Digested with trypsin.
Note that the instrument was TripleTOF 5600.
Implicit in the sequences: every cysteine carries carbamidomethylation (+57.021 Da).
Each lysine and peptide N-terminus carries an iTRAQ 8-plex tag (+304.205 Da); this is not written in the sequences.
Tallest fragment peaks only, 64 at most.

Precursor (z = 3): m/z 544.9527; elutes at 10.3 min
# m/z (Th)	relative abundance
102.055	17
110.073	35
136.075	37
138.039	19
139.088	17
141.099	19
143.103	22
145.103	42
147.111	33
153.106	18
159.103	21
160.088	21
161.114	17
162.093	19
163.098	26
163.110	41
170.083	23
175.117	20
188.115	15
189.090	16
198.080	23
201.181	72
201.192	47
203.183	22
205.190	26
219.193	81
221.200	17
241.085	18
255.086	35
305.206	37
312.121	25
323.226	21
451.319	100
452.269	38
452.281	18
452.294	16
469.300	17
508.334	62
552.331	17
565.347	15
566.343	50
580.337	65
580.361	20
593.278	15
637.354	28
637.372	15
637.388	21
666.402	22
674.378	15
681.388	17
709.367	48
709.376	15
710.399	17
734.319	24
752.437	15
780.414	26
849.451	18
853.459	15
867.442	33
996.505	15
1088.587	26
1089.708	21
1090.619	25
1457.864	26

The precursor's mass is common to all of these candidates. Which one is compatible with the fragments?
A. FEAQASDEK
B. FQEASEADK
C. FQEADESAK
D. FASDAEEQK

B (FQEASEADK).

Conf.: 99%
Assignments: 451.319: y1, 580.337: b2, 566.343: y2, 867.442: b5, 780.414: b4, 637.388: y3, 452.281: b1, 849.451: b5-H2O, 102.055: Imm-E, 681.388: a3, 709.376: b3, 853.459: y5, 996.505: b6